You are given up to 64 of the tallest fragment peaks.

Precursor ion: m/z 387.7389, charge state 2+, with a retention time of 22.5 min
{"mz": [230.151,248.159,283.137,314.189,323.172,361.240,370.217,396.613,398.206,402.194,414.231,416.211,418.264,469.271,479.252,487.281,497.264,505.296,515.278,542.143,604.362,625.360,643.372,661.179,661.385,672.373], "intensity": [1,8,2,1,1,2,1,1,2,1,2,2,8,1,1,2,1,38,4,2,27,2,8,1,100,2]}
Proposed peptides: {"LGVSGLTK": "very strong"}
Mods: none | Molecular formula: C34H63N9O11 | Calculated mass: 773.4647 Da | Matched intensity: 88% | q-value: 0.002 | Source protein: Major capsid protein (14, Q9B0A7) | Measured neutral mass: 773.463 Da | Cleavage: one end was not made by the enzyme
Identified fragments: y2-H2O 230.151, y2 248.159, y3 361.240, b5 414.231, y4 418.264, y5-H2O 487.281, y5 505.296, y6 604.362, y7-H2O 643.372, y7 661.385

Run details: The sample was prepared from Mycobacterium phage Bxb1. The sample: material: purified phage particles; extract: SDS lysate, S-trap tryptic digest. Digestion protease: trypsin. For these measurements the instrument was timsTOF Pro 2.